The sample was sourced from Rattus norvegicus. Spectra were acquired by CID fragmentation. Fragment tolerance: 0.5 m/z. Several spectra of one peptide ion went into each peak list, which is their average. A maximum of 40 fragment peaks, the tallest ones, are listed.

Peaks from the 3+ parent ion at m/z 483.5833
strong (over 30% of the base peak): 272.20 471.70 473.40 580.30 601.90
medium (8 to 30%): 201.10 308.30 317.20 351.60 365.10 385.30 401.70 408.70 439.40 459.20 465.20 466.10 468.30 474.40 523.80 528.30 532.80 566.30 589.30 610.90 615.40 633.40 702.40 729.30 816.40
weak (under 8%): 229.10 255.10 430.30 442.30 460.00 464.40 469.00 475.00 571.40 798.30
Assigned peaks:
| m/z | ion |
|---|---|
| 272.20 | y2 +PR |
| 385.30 | y3 +I |
| 633.40 | y5 +FT |
| 317.20 | y5²⁺ |
| 469.00 | y8²⁺ +CLS |
| 610.90 | y10²⁺ +FH |
| 229.10 | b2 +DL |
| 729.30 | b6 |
| 365.10 | b6²⁺ |
| 816.40 | b7 +S |
| 532.80 | b9²⁺ +FT |
| 589.30 | b10²⁺ +I |
| 255.10 | y2-NH3 |
| 468.30 | y4-H2O |
| 615.40 | y5-H2O |
| 601.90 | y10-H2O²⁺ |
| 798.30 | b7-H2O |
| 473.40 | b8-H2O²⁺ |
| 523.80 | b9-H2O²⁺ |
| 580.30 | b10-H2O²⁺ |
| 201.10 | a2 |
Top candidate: DLFHCLSFTIPR
Estimated probability: 0.99
Formula: C67H101N17O17S; Theoretical neutral mass: 1447.7282 Da; Bond coverage: 6 of 11; Source protein: Murinoglobulin-1 (Mug1, Q03626); Position in protein: 82-93; Protein's organism: Rattus norvegicus; Stretches of unproven order: D1-L2, F3-H4, C5-L6, F8-T9, P11-R12